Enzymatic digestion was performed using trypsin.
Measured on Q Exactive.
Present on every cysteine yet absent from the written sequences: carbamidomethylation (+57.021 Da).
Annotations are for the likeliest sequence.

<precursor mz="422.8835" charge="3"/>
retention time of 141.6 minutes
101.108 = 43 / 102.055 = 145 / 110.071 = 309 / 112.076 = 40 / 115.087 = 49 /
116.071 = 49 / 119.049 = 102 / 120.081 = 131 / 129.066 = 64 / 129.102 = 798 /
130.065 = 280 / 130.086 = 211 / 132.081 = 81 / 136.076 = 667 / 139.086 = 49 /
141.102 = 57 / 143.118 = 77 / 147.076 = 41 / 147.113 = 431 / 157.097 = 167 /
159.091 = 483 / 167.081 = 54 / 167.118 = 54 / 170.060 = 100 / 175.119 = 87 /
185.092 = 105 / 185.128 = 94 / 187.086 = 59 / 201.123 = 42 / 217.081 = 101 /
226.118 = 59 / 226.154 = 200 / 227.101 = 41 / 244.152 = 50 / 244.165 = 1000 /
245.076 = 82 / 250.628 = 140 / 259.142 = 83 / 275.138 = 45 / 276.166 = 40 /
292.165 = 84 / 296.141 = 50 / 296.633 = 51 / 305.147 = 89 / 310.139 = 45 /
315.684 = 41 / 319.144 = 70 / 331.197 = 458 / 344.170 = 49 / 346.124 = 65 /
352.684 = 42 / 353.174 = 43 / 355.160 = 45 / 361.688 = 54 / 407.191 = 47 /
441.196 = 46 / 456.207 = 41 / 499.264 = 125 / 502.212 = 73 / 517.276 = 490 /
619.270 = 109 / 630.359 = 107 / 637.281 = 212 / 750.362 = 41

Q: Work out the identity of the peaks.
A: 147.113: y1, 244.165: y2, 331.197: y3, 517.276: y4, 259.142: y4^2, 630.359: y5, 315.684: y5^2, 292.165: b2, 407.191: b3, 637.281: b5, 319.144: b5^2, 750.362: b6, 129.102: y1-18, 130.086: y1-17, 226.154: y2-18, 157.097: y3-18^2, 499.264: y4-18, 250.628: y4-17^2, 275.138: b2-17, 619.270: b5-18, 310.139: b5-18^2, 167.081: internal SP-18, 185.092: internal SP, 217.081: internal DE-28, 245.076: internal DE, 346.124: internal DET, 101.108: immonium K, 102.055: immonium E, 136.076: immonium Y, 159.091: immonium W

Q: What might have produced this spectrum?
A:
#1 YKDETLWSPK (very high, 99%)

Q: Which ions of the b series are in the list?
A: b2, b3, b5 and b6.

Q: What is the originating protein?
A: Major antigen (Bma-lfi-1.2, A0A4E9EQ38), residues 269 to 278.